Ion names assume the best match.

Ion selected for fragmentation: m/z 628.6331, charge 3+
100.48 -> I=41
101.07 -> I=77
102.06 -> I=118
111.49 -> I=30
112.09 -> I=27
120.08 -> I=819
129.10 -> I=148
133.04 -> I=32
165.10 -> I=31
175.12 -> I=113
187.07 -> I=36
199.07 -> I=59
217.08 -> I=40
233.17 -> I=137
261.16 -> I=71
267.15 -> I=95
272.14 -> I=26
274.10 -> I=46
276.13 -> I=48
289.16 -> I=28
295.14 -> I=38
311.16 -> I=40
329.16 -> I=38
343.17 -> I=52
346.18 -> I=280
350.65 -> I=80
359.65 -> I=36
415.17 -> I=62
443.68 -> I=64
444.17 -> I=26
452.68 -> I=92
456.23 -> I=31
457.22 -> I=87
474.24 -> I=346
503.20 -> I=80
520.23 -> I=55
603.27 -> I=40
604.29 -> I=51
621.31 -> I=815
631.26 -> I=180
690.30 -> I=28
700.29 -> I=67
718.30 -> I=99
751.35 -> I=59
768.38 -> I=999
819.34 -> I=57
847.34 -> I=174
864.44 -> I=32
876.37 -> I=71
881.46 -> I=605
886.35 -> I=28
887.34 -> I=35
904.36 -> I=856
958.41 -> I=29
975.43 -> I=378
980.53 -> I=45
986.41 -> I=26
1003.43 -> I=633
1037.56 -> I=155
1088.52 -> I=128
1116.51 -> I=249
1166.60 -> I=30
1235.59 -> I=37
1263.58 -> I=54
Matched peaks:
  175.12 y1 +R
  289.16 y2 +N
  346.18 y3 +G
  474.24 y4 +Q
  621.31 y5 +F
  311.16 y5^2
  768.38 y6 +F
  881.46 y7 +L
  980.53 y8 +V
  1037.56 y9 +G
  1166.60 y10 +E
  343.17 b3 +RGE
  503.20 b4 +C(+57.02)
  631.26 b5 +Q
  718.30 b6 +S
  359.65 b6^2
  847.34 b7 +E
  904.36 b8 +G
  452.68 b8^2
  1003.43 b9 +V
  1116.51 b10 +L
  1263.58 b11 +F
  272.14 y2-NH3
  329.16 y3-NH3
  456.23 y4-H2O
  457.22 y4-NH3
  604.29 y5-NH3
  751.35 y6-NH3
  864.44 y7-NH3
  700.29 b6-H2O
  350.65 b6-H2O^2
  415.17 b7-H2O^2
  886.35 b8-H2O
  887.34 b8-NH3
  443.68 b8-H2O^2
  444.17 b8-NH3^2
  986.41 b9-NH3
  603.27 a5
  690.30 a6
  819.34 a7
  876.37 a8
  975.43 a9
  1088.52 a10
  1235.59 a11
  187.07 int GE
  199.07 int SE-H2O
  217.08 int SE
  233.17 int LF-CO
  261.16 int LF
  267.15 int FF-CO
  274.10 int SEG
  276.13 int FQ
  295.14 int FF
  101.07 Q immonium
  102.06 E immonium
  112.09 R-NH3 immonium
  120.08 F immonium
  133.04 C(cam) immonium
Best candidate: RGEC(+57.02)QSEGVLFFQGNR
Match confidence: 99%
Competing matches: nothing close
Chemical formula: C79H122N26O26S | Explained intensity: 96% | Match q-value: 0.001 | Peptide ends: one end was not made by the enzyme | Residues whose order the peaks leave open: R1-E3

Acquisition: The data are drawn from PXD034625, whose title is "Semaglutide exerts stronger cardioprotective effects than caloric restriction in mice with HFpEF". Sample source (organism): Mus musculus. Aged female mice were fed a high-fat diet with angiotensin II infusion to model HFpEF, then treated with semaglutide, vehicle or pair feeding, and compared with chow controls. Left ventricle and plasma proteomes were measured. The sample: material: blood plasma. Digestion enzyme: trypsin. Dissociation method: HCD.